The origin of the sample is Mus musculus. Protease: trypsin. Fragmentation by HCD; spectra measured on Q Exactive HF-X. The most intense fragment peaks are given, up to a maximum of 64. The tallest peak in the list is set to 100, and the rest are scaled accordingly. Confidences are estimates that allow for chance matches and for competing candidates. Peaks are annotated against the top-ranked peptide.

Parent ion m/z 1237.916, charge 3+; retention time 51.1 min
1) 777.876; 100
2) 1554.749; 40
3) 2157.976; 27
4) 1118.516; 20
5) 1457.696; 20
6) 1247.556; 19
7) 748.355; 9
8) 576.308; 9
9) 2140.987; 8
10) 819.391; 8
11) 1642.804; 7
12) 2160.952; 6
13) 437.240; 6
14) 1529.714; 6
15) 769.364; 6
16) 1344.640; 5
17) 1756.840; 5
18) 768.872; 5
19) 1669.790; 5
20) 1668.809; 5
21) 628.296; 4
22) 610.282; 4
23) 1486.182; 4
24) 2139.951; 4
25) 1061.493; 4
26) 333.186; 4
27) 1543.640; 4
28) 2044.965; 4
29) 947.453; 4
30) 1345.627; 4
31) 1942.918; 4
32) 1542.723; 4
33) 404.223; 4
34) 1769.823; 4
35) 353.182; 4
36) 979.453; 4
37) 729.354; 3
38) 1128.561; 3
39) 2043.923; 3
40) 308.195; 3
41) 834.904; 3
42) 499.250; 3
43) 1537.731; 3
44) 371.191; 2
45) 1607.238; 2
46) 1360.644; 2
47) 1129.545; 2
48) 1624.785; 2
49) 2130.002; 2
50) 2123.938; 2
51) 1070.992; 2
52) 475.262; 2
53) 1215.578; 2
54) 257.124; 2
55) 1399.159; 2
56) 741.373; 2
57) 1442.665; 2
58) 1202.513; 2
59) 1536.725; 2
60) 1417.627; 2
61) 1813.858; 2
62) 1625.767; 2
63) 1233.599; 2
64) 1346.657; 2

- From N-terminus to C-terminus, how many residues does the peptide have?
  It contains 36 residues.

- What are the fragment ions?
  int QQ 257.124
int PPI 308.195
y3 333.186
b3-H2O 353.182
b3 371.191
y4 404.223
int PPIE 437.240
y5 475.262
b4 499.250
y6 576.308
b5-H2O 610.282
b5 628.296
y15++ 729.354
b6 741.373
y8 748.355
y16-H2O++ 768.872
y16-NH3++ 769.364
y16++ 777.876
y9 819.391
y17++ 834.904
y10 947.453
y11 1061.493
b20-NH3++ 1070.992
y12 1118.516
b10 1128.561
b11 1215.578
y13 1247.556
b12 1344.640
y14 1360.644
y28++ 1399.159
y29++ 1442.665
y15 1457.696
y30++ 1486.182
b14 1529.714
y16-H2O 1536.725
y16-NH3 1537.731
y31++ 1542.723
y16 1554.749
y32++ 1607.238
b15-H2O 1624.785
b15-NH3 1625.767
b15 1642.804
y17 1668.809
b16 1756.840
y18 1769.823
b17 1813.858
b18 1942.918
b19 2043.923
a20 2130.002
b20-H2O 2139.951
b20-NH3 2140.987
b20 2157.976

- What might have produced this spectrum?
  EIQQELSSGRSEGQLNGETNPPIEGNQAGDTAASAR 99%

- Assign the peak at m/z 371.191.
  The ion at m/z 371.191 is b3, corresponding to the first 3 residues (EIQ), charge 1+.

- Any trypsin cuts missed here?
  After R10; 1 in total.

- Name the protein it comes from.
  Protein SON (Son, Q9QX47), residues 19 to 54.

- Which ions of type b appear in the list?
  b3, b4, b5, b6, b10, b11, b12, b14, b15, b16, b17, b18, b19 and b20.